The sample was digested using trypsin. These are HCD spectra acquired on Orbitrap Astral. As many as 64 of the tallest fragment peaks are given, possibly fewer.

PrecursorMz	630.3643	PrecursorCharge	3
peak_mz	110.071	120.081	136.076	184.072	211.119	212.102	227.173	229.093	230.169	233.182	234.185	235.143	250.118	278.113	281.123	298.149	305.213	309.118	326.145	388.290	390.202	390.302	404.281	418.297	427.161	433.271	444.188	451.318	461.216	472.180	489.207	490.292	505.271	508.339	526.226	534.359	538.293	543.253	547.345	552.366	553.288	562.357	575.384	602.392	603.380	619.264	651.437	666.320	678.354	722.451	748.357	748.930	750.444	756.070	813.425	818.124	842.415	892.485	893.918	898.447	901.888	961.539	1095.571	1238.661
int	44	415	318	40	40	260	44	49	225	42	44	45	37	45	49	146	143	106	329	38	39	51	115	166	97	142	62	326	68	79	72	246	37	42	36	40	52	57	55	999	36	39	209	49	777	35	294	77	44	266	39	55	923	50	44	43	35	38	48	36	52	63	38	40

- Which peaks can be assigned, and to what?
  451.318 y1 +K[TMTpro] | 552.366 y2 +T | 651.437 y3 +V | 433.271 b1 +[TMTpro]-Q | 490.292 b2 +G | 603.380 b3 +L | 750.444 b4 +F | 961.539 b6 +PN | 534.359 y2-H2O | 575.384 a3 | 722.451 a4 | 212.102 int. PN | 229.093 int. NN | 250.118 int. NY-CO | 278.113 int. NY | 326.145 int. PNN | 489.207 int. PNNY | 120.081 imm. F | 136.076 imm. Y | 305.213 tag ion

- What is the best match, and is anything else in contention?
  [TMTpro]-QGLFPNNYVTK[TMTpro] (0.99)